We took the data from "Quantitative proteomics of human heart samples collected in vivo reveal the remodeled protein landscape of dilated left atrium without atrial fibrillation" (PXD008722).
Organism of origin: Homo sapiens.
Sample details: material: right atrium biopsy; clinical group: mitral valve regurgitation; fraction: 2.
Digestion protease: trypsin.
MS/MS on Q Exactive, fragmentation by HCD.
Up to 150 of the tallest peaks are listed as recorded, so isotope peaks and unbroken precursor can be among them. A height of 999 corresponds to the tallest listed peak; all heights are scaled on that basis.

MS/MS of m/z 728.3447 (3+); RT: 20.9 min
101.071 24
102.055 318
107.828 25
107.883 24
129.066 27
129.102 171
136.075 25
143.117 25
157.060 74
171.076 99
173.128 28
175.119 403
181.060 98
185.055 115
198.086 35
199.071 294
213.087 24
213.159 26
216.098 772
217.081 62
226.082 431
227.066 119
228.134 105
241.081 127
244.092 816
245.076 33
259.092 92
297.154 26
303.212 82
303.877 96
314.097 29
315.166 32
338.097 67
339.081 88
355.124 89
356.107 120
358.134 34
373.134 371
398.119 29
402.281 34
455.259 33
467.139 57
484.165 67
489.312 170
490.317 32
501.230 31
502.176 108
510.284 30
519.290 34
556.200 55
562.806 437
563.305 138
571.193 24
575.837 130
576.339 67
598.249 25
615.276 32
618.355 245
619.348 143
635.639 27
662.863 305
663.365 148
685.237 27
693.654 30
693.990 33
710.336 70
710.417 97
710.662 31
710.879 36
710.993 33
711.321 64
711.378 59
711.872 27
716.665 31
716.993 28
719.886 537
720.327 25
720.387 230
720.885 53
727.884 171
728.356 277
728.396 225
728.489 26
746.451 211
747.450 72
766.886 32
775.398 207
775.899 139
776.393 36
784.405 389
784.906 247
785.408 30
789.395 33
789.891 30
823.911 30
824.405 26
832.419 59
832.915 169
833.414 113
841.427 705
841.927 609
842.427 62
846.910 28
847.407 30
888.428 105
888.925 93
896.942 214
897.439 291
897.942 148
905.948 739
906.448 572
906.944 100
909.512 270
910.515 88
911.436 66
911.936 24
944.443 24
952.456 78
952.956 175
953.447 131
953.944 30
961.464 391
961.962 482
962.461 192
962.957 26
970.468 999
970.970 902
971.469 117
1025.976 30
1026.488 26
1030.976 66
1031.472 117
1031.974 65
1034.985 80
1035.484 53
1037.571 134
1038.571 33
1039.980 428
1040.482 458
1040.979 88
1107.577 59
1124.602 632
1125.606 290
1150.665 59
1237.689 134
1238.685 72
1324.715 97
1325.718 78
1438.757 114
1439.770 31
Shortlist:
  NEEENENSISQYKESVKR [near certain]
PTMs: none
Elemental formula: C89H143N27O37
Calculated mass: 2182.0138 Da
Explained intensity: 77%
Bond coverage: 17 of 17
Protein match: Small ribosomal subunit protein mS35 (MRPS35, P82673)
Protein positions: 301-318
Taxon: Homo sapiens
Precursor neutral mass: 2182.012 Da
Residues whose order the peaks leave open: none
Annotation: 101.071 [imm. Q], 102.055 [imm. E], 136.075 [imm. Y], 175.119 [y1], 199.071 [int. ES-H2O], 216.098 [a2], 217.081 [int. ES], 226.082 [b2-H2O], 227.066 [b2-NH3], 241.081 [int. EE-H2O], 244.092 [b2], 259.092 [int. EE], 297.154 [int. NSI-H2O], 303.212 [y2], 315.166 [int. NSI], 355.124 [b3-H2O], 356.107 [b3-NH3], 358.134 [int. NEN], 373.134 [b3], 402.281 [y3], 455.259 [y7^2+], 484.165 [b4-H2O], 489.312 [y4], 490.317 [y4 13C], 502.176 [b4], 510.284 [y8-H2O^2+], 519.290 [y8^2+], 562.806 [y9^2+], 563.305 [y9^2+ 13C], 618.355 [y5], 619.348 [y10^2+], 662.863 [y11^2+], 663.365 [y11^2+ 13C], 710.879 [y12-H2O^2+], 711.378 [y12-NH3^2+], 719.886 [y12^2+], 720.387 [y12^2+ 13C], 720.885 [y12^2+ 13C2], 746.451 [y6], 747.450 [y6 13C], 775.398 [y13-H2O^2+], 775.899 [y13-H2O^2+ 13C], 784.405 [y13^2+], 784.906 [y13^2+ 13C], 785.408 [y13^2+ 13C2], 832.419 [y14-H2O^2+], 832.915 [y14-NH3^2+], 833.414 [y14-NH3^2+ 13C], 841.427 [y14^2+], 841.927 [y14^2+ 13C], 842.427 [y14^2+ 13C2], 896.942 [y15-H2O^2+], 897.439 [y15-NH3^2+], 897.942 [y15-NH3^2+ 13C], 905.948 [y15^2+], 906.448 [y15^2+ 13C], 906.944 [y15^2+ 13C2], 909.512 [y7], 910.515 [y7 13C], 961.464 [y16-H2O^2+], 961.962 [y16-H2O^2+ 13C], 962.461 [y16-H2O^2+ 13C2], 962.957 [y16-H2O^2+ 13C3], 970.468 [y16^2+], 970.970 [y16^2+ 13C], 971.469 [y16^2+ 13C2], 1025.976 [y17-H2O^2+], 1034.985 [y17^2+], 1035.484 [y17^2+ 13C], 1037.571 [y8], 1038.571 [y8 13C], 1107.577 [y9-NH3], 1124.602 [y9], 1125.606 [y9 13C], 1237.689 [y10], 1238.685 [y10 13C], 1324.715 [y11], 1325.718 [y11 13C], 1438.757 [y12], 1439.770 [y12 13C]